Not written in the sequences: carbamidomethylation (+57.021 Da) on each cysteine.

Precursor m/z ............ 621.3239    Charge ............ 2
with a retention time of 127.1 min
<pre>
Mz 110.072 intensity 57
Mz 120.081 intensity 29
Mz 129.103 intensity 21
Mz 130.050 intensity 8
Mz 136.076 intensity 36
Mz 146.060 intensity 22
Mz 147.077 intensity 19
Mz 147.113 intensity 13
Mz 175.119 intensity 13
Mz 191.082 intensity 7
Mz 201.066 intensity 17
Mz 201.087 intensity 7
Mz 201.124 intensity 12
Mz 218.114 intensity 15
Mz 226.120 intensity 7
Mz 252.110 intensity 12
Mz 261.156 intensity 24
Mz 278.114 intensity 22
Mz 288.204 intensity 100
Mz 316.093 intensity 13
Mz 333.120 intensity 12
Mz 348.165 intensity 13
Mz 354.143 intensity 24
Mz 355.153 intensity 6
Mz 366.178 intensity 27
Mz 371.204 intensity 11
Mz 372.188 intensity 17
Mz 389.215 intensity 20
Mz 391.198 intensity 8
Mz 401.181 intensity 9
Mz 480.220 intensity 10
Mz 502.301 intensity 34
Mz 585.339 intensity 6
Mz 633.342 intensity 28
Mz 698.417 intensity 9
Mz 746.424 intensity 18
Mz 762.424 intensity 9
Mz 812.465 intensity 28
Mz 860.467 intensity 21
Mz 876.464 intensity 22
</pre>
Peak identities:
- 175.12: y1 +R
- 288.20: y2 +L
- 502.30: y4 +VD
- 762.42: y6 +LM[Oxidation]
- 876.46: y7 +N
- 366.18: b3 +DLH
- 480.22: b4 +N
- 585.34: y5-CH4SO
- 698.42: y6-CH4SO
- 812.47: y7-CH4SO
- 348.17: b3-H2O
- 201.12: a2
- 110.07: H immonium
Suggested sequence: DLHNLM[Oxidation]VDLR (confidence 0.90)
Modified residues: oxidation on M6
Molecular formula: C52H88N16O17S
Calculated mass: 1240.6234 Da
Explained intensity: 43%
Source protein: Mitochondrial potassium channel (CCDC51, Q96ER9)
Taxon: Homo sapiens
Precursor neutral mass: 1240.633 Da

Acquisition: The specimen is from Homo sapiens. Conditions of this sample: strain: HEK293T; material: cells; method: Q Exactive, data-dependent MS/MS. The digesting enzyme was trypsin. MS/MS fragmentation: HCD.